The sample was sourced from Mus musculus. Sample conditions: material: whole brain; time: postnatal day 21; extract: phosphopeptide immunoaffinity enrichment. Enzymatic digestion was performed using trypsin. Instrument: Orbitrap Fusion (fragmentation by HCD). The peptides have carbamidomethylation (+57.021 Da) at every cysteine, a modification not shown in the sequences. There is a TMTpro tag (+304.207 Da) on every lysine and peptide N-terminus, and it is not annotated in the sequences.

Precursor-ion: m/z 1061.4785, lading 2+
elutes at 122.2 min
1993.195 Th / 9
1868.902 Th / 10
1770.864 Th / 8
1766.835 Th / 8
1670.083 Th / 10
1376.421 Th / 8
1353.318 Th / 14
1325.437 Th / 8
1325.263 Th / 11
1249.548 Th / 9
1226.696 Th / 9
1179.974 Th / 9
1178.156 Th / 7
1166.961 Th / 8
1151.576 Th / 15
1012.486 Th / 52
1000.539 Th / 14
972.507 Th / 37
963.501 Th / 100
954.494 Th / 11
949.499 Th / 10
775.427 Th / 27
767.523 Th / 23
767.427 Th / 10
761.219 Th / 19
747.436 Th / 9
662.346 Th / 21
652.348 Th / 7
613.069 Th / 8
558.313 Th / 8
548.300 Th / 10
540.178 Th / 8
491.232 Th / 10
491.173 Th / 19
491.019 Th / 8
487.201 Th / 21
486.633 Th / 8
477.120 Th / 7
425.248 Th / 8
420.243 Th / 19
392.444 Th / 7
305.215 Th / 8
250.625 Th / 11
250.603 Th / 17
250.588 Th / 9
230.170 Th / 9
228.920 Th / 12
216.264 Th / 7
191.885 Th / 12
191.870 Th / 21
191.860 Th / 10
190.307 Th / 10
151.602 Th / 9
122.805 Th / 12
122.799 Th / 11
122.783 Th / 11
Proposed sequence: DQNLPQILEES[Phospho]RS[Phospho]E (almost certain)
Modified residues: phosphorylation on S11 and phosphorylation on S13; Calculated monoisotopic mass: 2120.9353 Da; Matched intensity: 23%; Cleavages seen: 6 of 13; Protein match: Contactin-associated protein 1 (Cntnap1, O54991); Residues: 1372-1385; Organism: Mus musculus; Measured neutral mass: 2120.942 Da
Fragment matches:
- parent-H3PO4^2, 1012.486
- b4, 775.427
- b3, 662.346
- b1, 420.243
- b6, 1000.539
- b2, 548.300
- y10-H3PO4, 1249.548
- a4, 747.436
- b8, 1226.696
- whole tag, 305.215
- y4-H3PO4, 540.178